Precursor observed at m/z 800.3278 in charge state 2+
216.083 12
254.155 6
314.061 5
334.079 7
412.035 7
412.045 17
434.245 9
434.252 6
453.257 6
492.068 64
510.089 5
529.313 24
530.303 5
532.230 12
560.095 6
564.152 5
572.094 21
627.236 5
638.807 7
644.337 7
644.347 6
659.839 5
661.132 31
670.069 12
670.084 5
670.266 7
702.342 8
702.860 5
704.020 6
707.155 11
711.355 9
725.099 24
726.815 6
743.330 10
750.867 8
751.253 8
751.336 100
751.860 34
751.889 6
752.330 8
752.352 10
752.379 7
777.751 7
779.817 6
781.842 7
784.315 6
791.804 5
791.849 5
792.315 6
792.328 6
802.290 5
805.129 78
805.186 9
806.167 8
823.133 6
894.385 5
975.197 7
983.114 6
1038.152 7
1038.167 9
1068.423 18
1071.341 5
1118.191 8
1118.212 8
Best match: RPPT[Phospho]PC[Carbamidomethyl]S[Phospho]DPERK (very likely)
Modifications: phosphorylation on T4, carbamidomethylation on C6 and phosphorylation on S7 | Monoisotopic mass: 1598.6314 Da | Precursor error: +6.1 ppm | Share of listed intensity explained: 22% | Taxon: Homo sapiens | Observed mass: 1598.641 Da
Peak annotations:
ion	m/z
y4	529.31
y5	644.34
y8	1068.42
b4	532.23
b8	1071.34
b4-98	434.25
precursor-98(2+)	751.34

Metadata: Material from Homo sapiens was analysed. Experimental condition: strain: HEK293T; material: cell lysate; extract: TiO2 phosphopeptide enrichment. The peptides result from digestion with trypsin.